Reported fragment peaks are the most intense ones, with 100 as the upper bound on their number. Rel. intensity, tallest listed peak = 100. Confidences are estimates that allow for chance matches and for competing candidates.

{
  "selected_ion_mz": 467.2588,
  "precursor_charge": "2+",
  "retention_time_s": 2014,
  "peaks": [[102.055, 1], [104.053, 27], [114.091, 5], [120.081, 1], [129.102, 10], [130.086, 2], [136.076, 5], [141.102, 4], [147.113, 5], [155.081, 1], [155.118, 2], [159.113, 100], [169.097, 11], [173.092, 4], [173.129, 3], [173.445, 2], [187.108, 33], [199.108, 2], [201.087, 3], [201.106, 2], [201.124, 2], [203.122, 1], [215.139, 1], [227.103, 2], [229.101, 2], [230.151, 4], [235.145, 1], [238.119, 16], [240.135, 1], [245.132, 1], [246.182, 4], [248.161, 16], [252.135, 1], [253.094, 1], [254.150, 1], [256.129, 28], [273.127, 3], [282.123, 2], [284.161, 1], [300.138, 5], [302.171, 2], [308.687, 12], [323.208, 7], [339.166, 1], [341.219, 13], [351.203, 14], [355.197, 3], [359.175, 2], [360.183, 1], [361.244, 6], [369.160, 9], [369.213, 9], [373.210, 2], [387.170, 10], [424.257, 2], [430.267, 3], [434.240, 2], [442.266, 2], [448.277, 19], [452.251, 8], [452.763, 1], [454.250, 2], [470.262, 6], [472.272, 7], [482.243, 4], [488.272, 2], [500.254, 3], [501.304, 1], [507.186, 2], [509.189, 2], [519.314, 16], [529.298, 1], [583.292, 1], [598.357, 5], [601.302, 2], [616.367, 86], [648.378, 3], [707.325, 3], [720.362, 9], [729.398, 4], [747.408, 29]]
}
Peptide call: SVMPASITK (prob. 99%)
Molecular formula: C40H72N10O13S | Bond coverage: 7 of 8 | Protein's organism: Homo sapiens | Stretches of unproven order: S1-V2
Interpreted peaks: M immonium = 104.053, y1-H2O+ = 129.102, y1-NH3+ = 130.086, y1+ = 147.113, a2+ = 159.113, b2-H2O+ = 169.097, int SI-CO = 173.129, b2+ = 187.108, int MP-CO = 201.106, int SI = 201.124, int IT = 215.139, int MP = 229.101, y2-H2O+ = 230.151, int PAS-H2O = 238.119, y2+ = 248.161, int PAS = 256.129, int SIT-H2O = 284.161, b3-H2O+ = 300.138, int SIT = 302.171, y6++ = 308.687, y3+ = 361.244, int PASI = 369.213, int ASIT = 373.210, int MPAS = 387.170, y4-H2O+ = 430.267, y4+ = 448.277, int PASIT = 470.262, y5-H2O+ = 501.304, y5+ = 519.314, y6-H2O+ = 598.357, y6+ = 616.367, y7-H2O+ = 729.398, y7+ = 747.408

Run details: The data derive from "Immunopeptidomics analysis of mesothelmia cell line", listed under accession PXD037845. Sample: Homo sapiens. The workflow contained no protease digestion step. Spectra from Orbitrap Fusion.